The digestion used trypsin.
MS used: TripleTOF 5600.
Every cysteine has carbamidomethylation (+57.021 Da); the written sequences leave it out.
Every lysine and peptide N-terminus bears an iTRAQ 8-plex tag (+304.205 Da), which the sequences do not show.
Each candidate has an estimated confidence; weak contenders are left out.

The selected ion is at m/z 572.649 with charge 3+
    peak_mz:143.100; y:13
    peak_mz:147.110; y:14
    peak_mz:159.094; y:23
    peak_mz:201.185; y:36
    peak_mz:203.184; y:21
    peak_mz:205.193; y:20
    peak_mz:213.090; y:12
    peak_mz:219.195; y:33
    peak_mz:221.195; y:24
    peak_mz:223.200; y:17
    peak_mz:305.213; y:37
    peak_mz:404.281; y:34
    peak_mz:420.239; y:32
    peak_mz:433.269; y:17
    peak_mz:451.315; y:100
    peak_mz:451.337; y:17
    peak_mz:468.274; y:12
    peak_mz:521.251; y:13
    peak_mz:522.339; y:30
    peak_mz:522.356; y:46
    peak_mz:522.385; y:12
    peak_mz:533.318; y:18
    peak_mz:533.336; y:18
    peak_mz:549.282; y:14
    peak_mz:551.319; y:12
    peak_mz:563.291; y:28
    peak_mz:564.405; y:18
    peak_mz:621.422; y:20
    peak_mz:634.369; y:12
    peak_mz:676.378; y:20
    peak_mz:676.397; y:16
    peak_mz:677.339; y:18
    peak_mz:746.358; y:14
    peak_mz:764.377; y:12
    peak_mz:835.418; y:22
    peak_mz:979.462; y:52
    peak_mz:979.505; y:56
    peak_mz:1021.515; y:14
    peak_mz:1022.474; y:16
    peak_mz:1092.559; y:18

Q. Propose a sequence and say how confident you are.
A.
1. DEQSAVSMLK 0.99

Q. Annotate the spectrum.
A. tag ion 305.21, b(1) 420.24, y(1) 451.32, y(6)-NH3^2 468.27, b(2) 549.28, y(2) 564.41, b(3) 677.34, b(4)-H2O 746.36, b(4) 764.38, b(5) 835.42, b(7) 1021.52

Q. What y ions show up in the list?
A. y1 and y2.

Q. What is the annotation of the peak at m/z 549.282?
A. What appears at m/z 549.282 is b(2), namely the first 2 residues (DE), charge 1+.